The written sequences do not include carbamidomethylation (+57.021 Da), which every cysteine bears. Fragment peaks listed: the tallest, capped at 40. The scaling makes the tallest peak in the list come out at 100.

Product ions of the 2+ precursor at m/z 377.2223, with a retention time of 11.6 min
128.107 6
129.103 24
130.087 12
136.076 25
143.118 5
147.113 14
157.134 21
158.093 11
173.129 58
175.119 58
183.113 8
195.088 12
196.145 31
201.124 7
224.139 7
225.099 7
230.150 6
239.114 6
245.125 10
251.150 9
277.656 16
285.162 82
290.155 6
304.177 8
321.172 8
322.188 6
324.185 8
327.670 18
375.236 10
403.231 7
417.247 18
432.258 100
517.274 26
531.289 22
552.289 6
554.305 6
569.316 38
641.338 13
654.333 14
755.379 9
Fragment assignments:
157.134: a2
158.093: y1-NH3
175.119: y1
195.088: int. HG
245.125: y2-NH3
251.150: int. LH
285.162: y5(2+)
304.177: b3-H2O
322.188: b3
375.236: y3
432.258: y4
552.289: y5-NH3
569.316: y5
Best match: ALHGLSR (0.99)
Modified residues: none
Monoisotopic mass: 752.4293 Da
Share of listed intensity explained: 49%
Backbone bonds with an ion: 4 of 6
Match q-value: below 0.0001
Order taken from the database: A1-L2, L5-S6
Likely also present: TVATTHNLDR (3+, m/z 376.53): b2 201.124, y3 403.231, y4 517.274, y5 654.333, y6 755.379

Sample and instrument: Sample source (organism): Moorella thermoacetica ATCC 39073. Conditions of this sample: strain: ATCC 39073. Protein cleavage by trypsin. The peptide ions were fragmented by HCD; the mass spectrometer was Orbitrap Fusion Lumos.